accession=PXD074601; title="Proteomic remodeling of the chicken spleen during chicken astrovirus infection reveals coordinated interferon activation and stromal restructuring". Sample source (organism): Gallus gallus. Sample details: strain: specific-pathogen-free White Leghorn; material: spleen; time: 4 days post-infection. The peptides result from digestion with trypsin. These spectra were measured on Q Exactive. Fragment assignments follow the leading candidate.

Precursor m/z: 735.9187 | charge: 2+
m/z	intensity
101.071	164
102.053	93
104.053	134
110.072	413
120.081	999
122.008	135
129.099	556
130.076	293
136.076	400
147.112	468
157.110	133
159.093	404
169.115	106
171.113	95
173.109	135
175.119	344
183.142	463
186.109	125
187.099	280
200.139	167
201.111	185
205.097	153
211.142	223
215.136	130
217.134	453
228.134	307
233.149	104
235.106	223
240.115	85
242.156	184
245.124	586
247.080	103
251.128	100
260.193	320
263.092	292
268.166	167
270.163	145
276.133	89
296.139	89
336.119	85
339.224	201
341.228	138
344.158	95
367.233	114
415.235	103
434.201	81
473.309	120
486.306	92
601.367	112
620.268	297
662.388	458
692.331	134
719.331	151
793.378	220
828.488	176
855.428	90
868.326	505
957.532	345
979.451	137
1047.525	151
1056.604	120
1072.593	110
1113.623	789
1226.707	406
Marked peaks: 101.071 imm Q, 102.053 imm E, 120.081 imm F, 147.112 y1, 217.134 a2, 260.193 y2, 268.166 PLG internal, 367.233 PLGV internal, 415.235 b4, 473.309 y4, 601.367 y5, 662.388 y12^2, 828.488 y7, 957.532 y8, 1056.604 y9, 1113.623 y10, 1226.707 y11
Ranking:
- FPLGVENLQNVLK (99%)
Modifications: none; Elemental formula: C68H111N17O19; Theoretical neutral mass: 1469.8242 Da; Matched intensity: 36%; Bonds covered: 10 of 12; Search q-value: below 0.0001; Neutral mass: 1469.823 Da